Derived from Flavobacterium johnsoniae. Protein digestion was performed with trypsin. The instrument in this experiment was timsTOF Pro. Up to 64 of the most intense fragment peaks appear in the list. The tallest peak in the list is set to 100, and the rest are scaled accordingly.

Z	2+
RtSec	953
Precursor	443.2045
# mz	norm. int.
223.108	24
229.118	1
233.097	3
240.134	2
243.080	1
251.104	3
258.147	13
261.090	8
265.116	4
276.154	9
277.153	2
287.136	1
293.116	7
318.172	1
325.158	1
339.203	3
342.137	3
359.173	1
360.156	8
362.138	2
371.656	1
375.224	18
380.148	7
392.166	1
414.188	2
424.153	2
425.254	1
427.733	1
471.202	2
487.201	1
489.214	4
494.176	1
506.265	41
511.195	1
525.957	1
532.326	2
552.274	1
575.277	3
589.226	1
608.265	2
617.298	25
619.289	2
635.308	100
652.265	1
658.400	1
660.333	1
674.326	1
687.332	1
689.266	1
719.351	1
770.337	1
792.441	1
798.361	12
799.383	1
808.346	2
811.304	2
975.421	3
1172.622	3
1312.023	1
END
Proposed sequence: SYEMVEK (prob. 99%)
PTMs: none
Bonds covered: 5 of 6
Observed mass: 884.394 Da
Residues the ladder does not order: E6-K7
Fragment annotation: 635.308 y5 | 506.265 y4 | 617.298 y5-18 | 223.108 a2 | 375.224 y3 | 258.147 y2-18 | 798.361 y6 | 276.154 y2 | 261.090 int EM | 293.116 int YE | 380.148 b3 | 233.097 int EM-28 | 251.104 b2 | 424.153 int YEM | 362.138 b3-18 | 229.118 int VE | 511.195 b4 | 243.080 int EM-18